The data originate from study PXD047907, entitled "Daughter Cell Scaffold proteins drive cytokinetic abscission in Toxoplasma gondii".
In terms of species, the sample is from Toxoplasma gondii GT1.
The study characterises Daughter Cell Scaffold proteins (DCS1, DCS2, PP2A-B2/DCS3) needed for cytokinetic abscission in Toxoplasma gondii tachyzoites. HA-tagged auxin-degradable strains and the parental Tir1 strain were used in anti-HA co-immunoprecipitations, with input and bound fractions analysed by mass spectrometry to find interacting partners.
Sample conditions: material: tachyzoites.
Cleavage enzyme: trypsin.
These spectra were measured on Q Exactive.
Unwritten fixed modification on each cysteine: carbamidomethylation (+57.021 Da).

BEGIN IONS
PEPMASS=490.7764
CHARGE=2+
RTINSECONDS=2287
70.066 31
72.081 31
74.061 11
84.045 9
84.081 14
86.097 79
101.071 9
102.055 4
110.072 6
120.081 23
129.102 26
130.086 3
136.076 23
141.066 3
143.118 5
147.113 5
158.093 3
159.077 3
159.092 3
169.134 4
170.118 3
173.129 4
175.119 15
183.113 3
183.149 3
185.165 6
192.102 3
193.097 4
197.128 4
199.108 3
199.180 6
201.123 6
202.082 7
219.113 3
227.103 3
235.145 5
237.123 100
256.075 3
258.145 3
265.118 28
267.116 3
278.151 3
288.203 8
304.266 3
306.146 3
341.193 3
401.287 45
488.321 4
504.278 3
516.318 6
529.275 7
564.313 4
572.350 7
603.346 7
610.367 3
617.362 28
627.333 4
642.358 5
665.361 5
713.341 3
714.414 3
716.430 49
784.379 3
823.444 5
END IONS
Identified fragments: y2 +RL at 288.203, y3 +L at 401.287, y4 +D at 516.318, y5 +T at 617.362, y6 +V at 716.430, b2 +TY at 265.118, a1 at 74.061, a2 at 237.123, int VT-CO at 173.129, int VT-H2O at 183.113, int VT at 201.123, immonium V at 72.081, immonium L/I at 86.097, immonium Y at 136.076
Top candidate: TYVTDLRL (99%)
Modifications: none | Elemental formula: C44H73N11O14 | Theoretical neutral mass: 979.5338 Da | Explained intensity: 58% | Bonds covered: 5 of 7 | Protein match: Pantoate-beta-alanine ligase (TGGT1_265870B, S7VW35) | Protein positions: 238-245 | Protein's organism: Toxoplasma gondii | Order not fixed by the main ion series: T1-Y2, R7-L8